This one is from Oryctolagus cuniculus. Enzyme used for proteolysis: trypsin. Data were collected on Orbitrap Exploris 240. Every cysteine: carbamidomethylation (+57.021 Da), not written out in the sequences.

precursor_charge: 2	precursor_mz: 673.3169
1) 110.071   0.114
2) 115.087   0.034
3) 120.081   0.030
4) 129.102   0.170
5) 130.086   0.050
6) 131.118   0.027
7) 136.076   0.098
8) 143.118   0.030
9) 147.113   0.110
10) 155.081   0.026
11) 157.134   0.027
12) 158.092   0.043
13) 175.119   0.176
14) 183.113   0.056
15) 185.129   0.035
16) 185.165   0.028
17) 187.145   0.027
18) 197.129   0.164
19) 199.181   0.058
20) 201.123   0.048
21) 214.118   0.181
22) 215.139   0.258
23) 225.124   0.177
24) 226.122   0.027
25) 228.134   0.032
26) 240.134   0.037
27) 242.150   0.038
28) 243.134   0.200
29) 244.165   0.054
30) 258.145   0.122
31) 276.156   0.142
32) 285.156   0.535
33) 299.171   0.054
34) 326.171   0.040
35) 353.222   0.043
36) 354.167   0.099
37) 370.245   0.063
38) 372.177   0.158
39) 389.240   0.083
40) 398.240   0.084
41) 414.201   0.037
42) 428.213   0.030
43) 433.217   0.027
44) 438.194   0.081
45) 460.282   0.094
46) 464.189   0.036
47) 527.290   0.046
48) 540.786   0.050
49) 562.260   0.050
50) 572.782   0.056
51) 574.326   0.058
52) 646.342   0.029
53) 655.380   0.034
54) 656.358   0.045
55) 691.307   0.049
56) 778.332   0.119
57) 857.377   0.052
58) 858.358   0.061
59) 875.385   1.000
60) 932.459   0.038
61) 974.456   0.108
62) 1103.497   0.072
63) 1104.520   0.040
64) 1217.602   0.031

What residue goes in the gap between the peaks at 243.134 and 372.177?
Between the peaks lies a gap of 129.043, matching glutamate (E), for which the residue mass is 129.043.

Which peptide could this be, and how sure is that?
ELEVPSEENSGR (firm, 99%)

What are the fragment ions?
y1-NH3 = 158.092 | y1 = 175.119 | int VP = 197.129 | a2 = 215.139 | b2-H2O = 225.124 | b2 = 243.134 | int EVP = 326.171 | b3-H2O = 354.167 | b3 = 372.177 | y4 = 433.217 | y8 2+ = 438.194 | y5 = 562.260 | y6 = 691.307 | y7 = 778.332 | y8-H2O = 857.377 | y8-NH3 = 858.358 | y8 = 875.385 | y9 = 974.456 | y10 = 1103.497

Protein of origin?
Brevican (BCAN, G1U8W5), residues 431 to 442.

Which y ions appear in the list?
y1, y4, y5, y6, y7, y8, y9 and y10.

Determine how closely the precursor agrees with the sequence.
The calculated m/z equals 673.3151; accordingly, the error equals +2.6 ppm.